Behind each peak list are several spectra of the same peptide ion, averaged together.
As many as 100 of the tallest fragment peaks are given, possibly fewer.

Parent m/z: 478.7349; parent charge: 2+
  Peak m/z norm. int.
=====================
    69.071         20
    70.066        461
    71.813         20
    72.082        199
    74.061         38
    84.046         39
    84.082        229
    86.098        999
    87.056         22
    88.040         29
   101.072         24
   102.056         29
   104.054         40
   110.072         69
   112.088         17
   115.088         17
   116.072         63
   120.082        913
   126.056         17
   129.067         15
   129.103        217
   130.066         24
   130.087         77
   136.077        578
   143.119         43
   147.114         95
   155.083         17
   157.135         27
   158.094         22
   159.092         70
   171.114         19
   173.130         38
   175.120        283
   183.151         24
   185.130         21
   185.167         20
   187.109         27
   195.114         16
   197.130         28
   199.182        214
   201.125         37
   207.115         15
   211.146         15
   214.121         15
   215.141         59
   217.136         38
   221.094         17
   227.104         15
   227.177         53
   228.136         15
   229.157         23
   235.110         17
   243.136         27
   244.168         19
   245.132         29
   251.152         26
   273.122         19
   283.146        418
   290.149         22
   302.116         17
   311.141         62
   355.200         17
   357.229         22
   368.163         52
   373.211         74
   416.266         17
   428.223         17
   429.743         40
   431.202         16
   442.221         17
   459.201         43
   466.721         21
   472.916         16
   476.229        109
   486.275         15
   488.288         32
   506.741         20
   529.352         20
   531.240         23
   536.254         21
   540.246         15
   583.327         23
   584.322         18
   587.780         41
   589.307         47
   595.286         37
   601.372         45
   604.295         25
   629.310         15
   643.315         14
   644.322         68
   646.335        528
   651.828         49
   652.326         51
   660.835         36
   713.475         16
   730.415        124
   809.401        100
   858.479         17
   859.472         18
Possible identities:
  FYGIWDR (prob. 99%)
Modifications: none
Formula: C47H61N11O11
Monoisotopic mass: 955.4552 Da
Explained intensity: 55%
Bond coverage: 6 of 6
Protein's organism: Escherichia coli
Order not shown by the fragments: none
Peaks accounted for:
ion	m/z
Imm-L/I	86.098
Imm-D	88.040
Imm-R-NH3	112.088
Imm-F	120.082
Imm-Y	136.077
int GI-CO	143.119
y1-NH3	158.094
Imm-W	159.092
int GI	171.114
y1	175.120
int YG	221.094
y2-NH3	273.122
a2	283.146
y2	290.149
int WD	302.116
b2	311.141
b3	368.163
y3-NH3	459.201
y3	476.229
y5-NH3	629.310
y5	646.335
y6	809.401

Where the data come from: Source organism: Escherichia coli. The experiment used HCD for fragmentation.